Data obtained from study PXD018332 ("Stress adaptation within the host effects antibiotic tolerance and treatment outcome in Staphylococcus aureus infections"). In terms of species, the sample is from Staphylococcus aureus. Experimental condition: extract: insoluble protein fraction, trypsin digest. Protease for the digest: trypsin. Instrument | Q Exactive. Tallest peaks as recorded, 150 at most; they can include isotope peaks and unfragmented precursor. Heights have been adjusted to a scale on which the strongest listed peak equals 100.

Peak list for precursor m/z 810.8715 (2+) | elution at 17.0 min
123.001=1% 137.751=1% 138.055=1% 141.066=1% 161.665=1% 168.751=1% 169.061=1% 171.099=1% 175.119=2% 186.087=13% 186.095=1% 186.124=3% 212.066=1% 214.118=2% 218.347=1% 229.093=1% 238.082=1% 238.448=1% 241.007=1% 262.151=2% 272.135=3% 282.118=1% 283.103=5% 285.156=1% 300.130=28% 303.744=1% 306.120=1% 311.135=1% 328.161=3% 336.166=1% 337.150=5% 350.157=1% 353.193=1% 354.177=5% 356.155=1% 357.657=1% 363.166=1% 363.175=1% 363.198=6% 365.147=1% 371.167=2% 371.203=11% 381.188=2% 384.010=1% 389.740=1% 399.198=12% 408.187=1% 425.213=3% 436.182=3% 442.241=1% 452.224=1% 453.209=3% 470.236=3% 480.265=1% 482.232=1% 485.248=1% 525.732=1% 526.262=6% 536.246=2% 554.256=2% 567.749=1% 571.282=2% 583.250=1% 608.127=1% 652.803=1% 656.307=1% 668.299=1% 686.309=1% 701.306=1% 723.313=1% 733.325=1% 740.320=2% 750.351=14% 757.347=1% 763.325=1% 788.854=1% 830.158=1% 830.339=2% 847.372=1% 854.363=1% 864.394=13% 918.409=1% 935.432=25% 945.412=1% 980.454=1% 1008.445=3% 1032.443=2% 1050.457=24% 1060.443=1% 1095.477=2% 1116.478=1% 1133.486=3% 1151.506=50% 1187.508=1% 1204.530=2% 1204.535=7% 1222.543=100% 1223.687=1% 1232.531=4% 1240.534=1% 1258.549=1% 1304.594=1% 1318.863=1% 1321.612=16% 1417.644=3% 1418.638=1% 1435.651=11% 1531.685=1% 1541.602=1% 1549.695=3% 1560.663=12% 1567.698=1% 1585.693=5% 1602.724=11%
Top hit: ANNVATDANHSYTSR (99%)
Modifications: none
Error: -0.2 ppm
Intensity explained: 82%
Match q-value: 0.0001
Protein match: UPF0478 protein SAV1739 (SAV1739, Q99TC5)
Observed mass: 1619.728 Da
Residues whose order the peaks leave open: none
Interpreted peaks: 169.06 b2-NH3; 175.12 y1; 186.09 b2; 186.12 internal NV-CO; 214.12 internal NV; 229.09 internal NN; 262.15 y2; 272.14 a3; 282.12 b3-H2O; 283.10 b3-NH3; 285.16 internal NVA; 300.13 b3; 328.16 internal NNV; 363.20 y3; 371.20 a4; 381.19 b4-H2O; 399.20 b4; 442.24 a5; 452.22 b5-H2O; 453.21 b5-NH3; 470.24 b5; 525.73 y9++; 526.26 y4; 554.26 b6-NH3; 567.75 y10-NH3++; 571.28 b6; 668.30 b7-H2O; 686.31 b7; 733.33 y6-NH3; 740.32 b8-NH3; 750.35 y6; 757.35 b8; 847.37 y7-NH3; 854.36 b9-NH3; 864.39 y7; 918.41 y8-NH3; 935.43 y8; 980.45 a10; 1008.45 b10; 1032.44 y9-H2O; 1050.46 y9; 1095.48 b11; 1133.49 y10-H2O; 1151.51 y10; 1204.54 y11-H2O; 1222.54 y11; 1240.53 b12-H2O; 1258.55 b12; 1304.59 y12-NH3; 1321.61 y12; 1417.64 y13-H2O; 1418.64 y13-H2O isotope; 1435.65 y13; 1531.69 y14-H2O; 1549.70 y14